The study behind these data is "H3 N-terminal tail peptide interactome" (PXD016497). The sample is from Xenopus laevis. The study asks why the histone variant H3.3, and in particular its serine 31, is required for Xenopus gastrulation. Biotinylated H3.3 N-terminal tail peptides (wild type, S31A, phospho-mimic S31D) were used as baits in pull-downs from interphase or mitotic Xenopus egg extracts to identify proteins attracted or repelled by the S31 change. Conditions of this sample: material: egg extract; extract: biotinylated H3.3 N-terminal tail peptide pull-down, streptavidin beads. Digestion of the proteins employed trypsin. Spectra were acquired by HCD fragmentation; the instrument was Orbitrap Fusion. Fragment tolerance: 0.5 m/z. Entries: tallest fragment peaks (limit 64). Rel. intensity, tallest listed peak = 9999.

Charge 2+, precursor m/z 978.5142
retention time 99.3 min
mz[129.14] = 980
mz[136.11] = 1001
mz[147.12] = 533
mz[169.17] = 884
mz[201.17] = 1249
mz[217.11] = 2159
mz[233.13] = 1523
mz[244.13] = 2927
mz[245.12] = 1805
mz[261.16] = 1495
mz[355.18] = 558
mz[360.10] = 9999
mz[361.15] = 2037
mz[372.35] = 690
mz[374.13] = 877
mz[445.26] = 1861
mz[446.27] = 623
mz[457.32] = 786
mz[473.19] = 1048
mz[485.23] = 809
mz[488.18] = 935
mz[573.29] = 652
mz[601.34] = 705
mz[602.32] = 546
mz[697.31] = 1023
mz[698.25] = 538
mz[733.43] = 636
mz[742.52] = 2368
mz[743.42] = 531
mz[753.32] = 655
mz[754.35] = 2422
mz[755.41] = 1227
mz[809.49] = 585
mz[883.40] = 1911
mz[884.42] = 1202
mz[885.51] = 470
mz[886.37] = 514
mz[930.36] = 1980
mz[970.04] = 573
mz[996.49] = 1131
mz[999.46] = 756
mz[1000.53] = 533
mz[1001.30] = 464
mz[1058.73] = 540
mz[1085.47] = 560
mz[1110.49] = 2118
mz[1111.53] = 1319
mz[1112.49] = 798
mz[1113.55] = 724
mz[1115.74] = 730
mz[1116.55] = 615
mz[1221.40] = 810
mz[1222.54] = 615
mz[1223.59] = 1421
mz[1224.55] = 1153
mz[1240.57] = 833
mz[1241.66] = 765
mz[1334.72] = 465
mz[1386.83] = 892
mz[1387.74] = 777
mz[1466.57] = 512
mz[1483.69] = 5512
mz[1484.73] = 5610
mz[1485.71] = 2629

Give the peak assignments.
- 129.14: y1-H2O+
- 136.11: imm(Y)
- 147.12: y1+
- 217.11: a2+
- 244.13: y2+
- 245.12: b2+
- 355.18: y3-NH3+
- 360.10: b3+
- 361.15: b3+ M+1
- 372.35: y3+
- 445.26: a4+
- 473.19: b4+
- 485.23: y4+
- 697.31: y6+
- 698.25: y6+ M+1
- 742.52: y13++
- 754.35: y7+
- 755.41: y7+ M+1
- 883.40: y8+
- 884.42: y8+ M+1
- 996.49: y9+
- 1110.49: y10+
- 1111.53: y10+ M+1
- 1223.59: y11+
- 1224.55: y11+ M+1
- 1386.83: y12+
- 1387.74: y12+ M+1
- 1483.69: y13+
- 1484.73: y13+ M+1

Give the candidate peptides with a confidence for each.
IMDIPYLNLEGPDLQPK (prob. 0.99)

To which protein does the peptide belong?
Poly(A)-specific ribonuclease PARN (parn, Q90ZA1), residues 426 to 442 (shared; other genes: 1).

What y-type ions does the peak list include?
y1, y2, y3, y4, y6, y7, y8, y9, y10, y11, y12 and y13.